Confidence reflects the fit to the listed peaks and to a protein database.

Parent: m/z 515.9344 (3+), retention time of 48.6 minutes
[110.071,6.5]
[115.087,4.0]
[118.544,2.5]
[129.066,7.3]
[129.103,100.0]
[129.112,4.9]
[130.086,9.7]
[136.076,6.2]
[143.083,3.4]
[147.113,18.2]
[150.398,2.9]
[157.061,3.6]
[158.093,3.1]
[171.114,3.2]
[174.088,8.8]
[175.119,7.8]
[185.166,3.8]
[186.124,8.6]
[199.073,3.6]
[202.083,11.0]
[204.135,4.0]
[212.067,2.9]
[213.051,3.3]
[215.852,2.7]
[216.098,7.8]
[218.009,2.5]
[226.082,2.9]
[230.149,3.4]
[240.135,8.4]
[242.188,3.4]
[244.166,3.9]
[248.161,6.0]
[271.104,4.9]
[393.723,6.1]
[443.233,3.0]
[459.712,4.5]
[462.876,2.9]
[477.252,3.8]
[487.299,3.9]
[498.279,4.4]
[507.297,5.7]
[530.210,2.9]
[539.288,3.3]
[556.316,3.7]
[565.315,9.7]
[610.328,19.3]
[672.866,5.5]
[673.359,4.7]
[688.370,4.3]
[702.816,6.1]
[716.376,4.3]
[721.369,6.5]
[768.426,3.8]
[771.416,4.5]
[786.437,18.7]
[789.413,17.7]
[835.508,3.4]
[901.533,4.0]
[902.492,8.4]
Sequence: NSSQTGGKPGSSPITK - 0.90
Mods: none
Precursor neutral mass: 1544.781 Da
Order not shown by the fragments: S3-Q4, T5-K8, P9-I14
What each peak is: 147.113 is y1 +K, 248.161 is y2 +T, 786.437 is y8, 393.723 is y8^2+, 565.315 is y12^2+, 672.866 is y14^2+ +SQ, 716.376 is y15^2+ +S, 202.083 is b2 +NS, 129.103 is y1-H2O, 130.086 is y1-NH3, 230.149 is y2-H2O, 768.426 is y8-H2O, 556.316 is y12-H2O^2+, 271.104 is b3-H2O, 174.088 is a2, 216.098 is internal-TGG, 539.288 is internal-PGSSPI

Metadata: The sample was obtained from Mus musculus. Digested with trypsin. Note that the data were acquired on Q Exactive Plus with HCD fragmentation.